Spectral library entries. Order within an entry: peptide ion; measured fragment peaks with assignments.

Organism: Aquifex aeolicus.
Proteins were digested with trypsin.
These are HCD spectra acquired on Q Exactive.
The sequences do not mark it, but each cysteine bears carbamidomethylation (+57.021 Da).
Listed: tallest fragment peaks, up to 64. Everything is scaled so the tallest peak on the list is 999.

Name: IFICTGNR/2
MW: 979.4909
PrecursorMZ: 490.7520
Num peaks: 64
157.133 79
158.092 39 y1-NH3
159.076 40 int(TG)
166.086 45
171.113 66
175.119 152 y1
185.128 37
186.123 64
187.071 49
187.107 39
187.144 123
190.052 52
197.129 295
201.123 73
215.139 482
217.082 63
229.118 40
230.114 47
233.165 791 a2
235.107 37
243.133 82
249.123 40
254.150 47
258.143 63
260.198 43
261.160 393 b2
276.157 74
293.113 62
300.156 64
338.209 40
346.184 58 y3
350.137 56
359.682 57
360.677 62 y6(2+)
369.688 40
375.235 42
386.215 61
418.995 69
419.994 190
430.204 43 y4-NH3
439.216 158
447.230 181 y4
450.215 45
472.274 42
478.227 60
485.282 38
535.298 43
553.271 49
568.264 55
589.255 49 y5-H2O
590.239 85 y5-NH3
607.262 845 y5
625.282 592
636.349 67
705.360 38
718.359 88
720.345 999 y6
736.399 87
738.366 376
764.405 196
766.390 36
795.402 79
865.455 119
867.414 361 y7
ID confidence: 0.99

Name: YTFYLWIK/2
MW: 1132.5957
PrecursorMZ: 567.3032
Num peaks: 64
159.091 279 immonium W
173.129 116
175.086 75
175.119 133
183.112 95
185.165 72
187.144 93
192.102 999
197.128 72
199.180 64
201.123 345
202.086 114
204.134 63
211.144 70
213.160 58
215.139 158
219.112 74
219.149 73
221.128 156
229.118 97
230.080 68
233.164 58
237.123 859 a2
242.186 68 y2-H2O
243.133 81
244.135 98
244.165 80
247.108 213 b2-H2O
247.144 61
249.123 77
258.145 73
260.197 293 y2
265.118 295 b2
272.175 165
283.144 192
292.661 174
300.172 182
311.138 320
318.180 65
346.208 80
351.203 76
394.177 88 b3-H2O
412.188 156 b3
424.224 343 int(FYL)
446.276 407 y3
463.233 150 int(YLW)
487.264 191
525.270 123 int(TFYL)
535.261 78
553.300 81
559.359 324 y4
582.308 107
584.314 482
588.340 82
610.303 187 int(FYLW)
711.350 89
722.424 466 y5
744.461 65
754.419 128
773.413 80
869.490 731 y6
902.458 75
904.485 79
970.540 348 y7
ID confidence: 0.99